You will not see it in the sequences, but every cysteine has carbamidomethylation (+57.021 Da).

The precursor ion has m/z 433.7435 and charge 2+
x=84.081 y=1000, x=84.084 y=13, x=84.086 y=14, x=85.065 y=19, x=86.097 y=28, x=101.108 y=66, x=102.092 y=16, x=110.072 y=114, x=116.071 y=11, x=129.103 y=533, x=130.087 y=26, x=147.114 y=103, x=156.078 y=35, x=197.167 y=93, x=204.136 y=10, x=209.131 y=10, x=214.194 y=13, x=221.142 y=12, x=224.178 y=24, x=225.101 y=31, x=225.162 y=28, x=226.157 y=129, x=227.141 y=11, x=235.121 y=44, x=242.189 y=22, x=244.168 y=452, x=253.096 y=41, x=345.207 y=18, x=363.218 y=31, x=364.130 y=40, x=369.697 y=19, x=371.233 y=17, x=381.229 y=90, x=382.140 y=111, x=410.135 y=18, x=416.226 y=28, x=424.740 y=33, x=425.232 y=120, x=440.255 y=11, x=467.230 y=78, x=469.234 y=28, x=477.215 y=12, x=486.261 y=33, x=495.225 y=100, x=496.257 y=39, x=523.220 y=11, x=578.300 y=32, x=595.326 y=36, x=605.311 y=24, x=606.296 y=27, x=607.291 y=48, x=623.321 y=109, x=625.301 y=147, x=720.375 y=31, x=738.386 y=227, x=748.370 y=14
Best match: KLEDHPK, 0.99
Modified residues: none
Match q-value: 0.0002
Protein: Elongation factor 1-alpha (TEF1, P02994)
Organism: Saccharomyces cerevisiae
Precursor neutral mass: 865.472 Da
Order not fixed by the main ion series: none
Peaks accounted for: {"84.081": "K-NH3 immonium", "86.097": "L/I immonium", "101.108": "a1", "110.072": "H immonium", "129.103": "y1-H2O", "130.087": "y1-NH3", "147.114": "y1", "214.194": "a2", "224.178": "b2-H2O", "225.101": "internal DH-CO", "225.162": "b2-NH3", "226.157": "y2-H2O", "227.141": "y2-NH3", "235.121": "b4-NH3++", "242.189": "b2", "244.168": "y2", "253.096": "internal DH", "363.218": "y3-H2O", "364.130": "internal EDH-H2O", "369.697": "y6++", "371.233": "b3", "381.229": "y3", "382.140": "internal EDH", "424.740": "prec-H2O++", "425.232": "prec-NH3++", "469.234": "b4-NH3", "486.261": "b4", "495.225": "internal LEDH", "496.257": "y4", "595.326": "a5", "605.311": "b5-H2O", "606.296": "b5-NH3", "607.291": "y5-H2O", "623.321": "b5", "625.301": "y5", "720.375": "b6", "738.386": "y6"}

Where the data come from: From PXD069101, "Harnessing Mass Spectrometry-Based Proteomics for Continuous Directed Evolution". Source species: Saccharomyces cerevisiae. Sample conditions: method: nano C18 LC, Orbitrap Fusion DDA, label-free. Enzyme: trypsin. Fragmented using HCD.